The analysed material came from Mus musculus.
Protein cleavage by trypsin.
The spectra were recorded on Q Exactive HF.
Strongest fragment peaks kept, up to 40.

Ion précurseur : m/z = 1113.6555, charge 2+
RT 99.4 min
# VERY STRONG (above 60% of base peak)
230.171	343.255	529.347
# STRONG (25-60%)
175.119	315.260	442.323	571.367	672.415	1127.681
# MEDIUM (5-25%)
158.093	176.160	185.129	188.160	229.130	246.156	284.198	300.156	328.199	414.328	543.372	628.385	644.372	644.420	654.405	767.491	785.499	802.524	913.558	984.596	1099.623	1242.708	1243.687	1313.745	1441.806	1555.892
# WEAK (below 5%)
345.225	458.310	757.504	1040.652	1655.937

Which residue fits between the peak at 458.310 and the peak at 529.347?
Here the gap is 71.037, a match for alanine (A) with its residue mass of 71.037.

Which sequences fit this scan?
[TMT6plex]-LVETLQADSGLLLDALVAR
Confidence: very strong

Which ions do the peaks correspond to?
158.09 = y1-NH3, 175.12 = y1, 185.13 = int AL, 229.13 = y2-NH3, 230.17 = tag ion, 246.16 = y2, 284.20 = int GLL, 300.16 = int LDA, 315.26 = a1, 328.20 = y3-NH3, 343.26 = b1, 345.23 = y3, 414.33 = a2, 442.32 = b2, 458.31 = y4, 529.35 = y5, 543.37 = a3, 571.37 = b3, 644.37 = y6, 644.42 = a4, 654.41 = b4-H2O, 672.42 = b4, 757.50 = a5, 767.49 = b5-H2O, 785.50 = b5, 913.56 = b6, 984.60 = b7, 1040.65 = y10, 1099.62 = b8, 1127.68 = y11, 1242.71 = y12, 1243.69 = b10, 1313.75 = y13, 1441.81 = y14, 1655.94 = y16

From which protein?
Nucleolar protein 3 (Nol3, Q9D1X0), residues 19 to 37.

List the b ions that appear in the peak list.
b1, b2, b3, b4, b5, b6, b7, b8 and b10.